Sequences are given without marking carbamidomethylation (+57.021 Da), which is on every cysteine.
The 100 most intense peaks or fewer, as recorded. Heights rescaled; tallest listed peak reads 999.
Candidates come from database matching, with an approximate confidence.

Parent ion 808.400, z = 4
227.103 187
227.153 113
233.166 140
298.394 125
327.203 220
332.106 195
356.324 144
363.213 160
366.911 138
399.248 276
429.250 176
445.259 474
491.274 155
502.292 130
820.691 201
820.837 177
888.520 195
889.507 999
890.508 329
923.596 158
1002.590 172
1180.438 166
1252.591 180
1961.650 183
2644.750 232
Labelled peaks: 227.10 (int PE), 327.20 (b3), 332.11 (int SDE), 363.21 (int PEK[+8.0142]), 399.25 (y3), 445.26 (y7(2+)), 889.51 (y7), 890.51 (y7 iso1), 1002.59 (y8)
Proposed sequence: VNLFTDFDK[+8.0142]YMTISDEWDIPEK[+8.0142]QPFK[+8.0142] [uncertain, 60%]
Precursor neutral mass: 3229.571 Da

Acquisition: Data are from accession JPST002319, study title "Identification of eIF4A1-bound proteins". The material is from Homo sapiens. Sample conditions: strain: HEK293; material: cells; extract: streptavidin pulldown; silac mix: light naive cells vs heavy SBP-tagged eIF4A1-expressing cells. The digestion used trypsin. Source instrument: Q Exactive.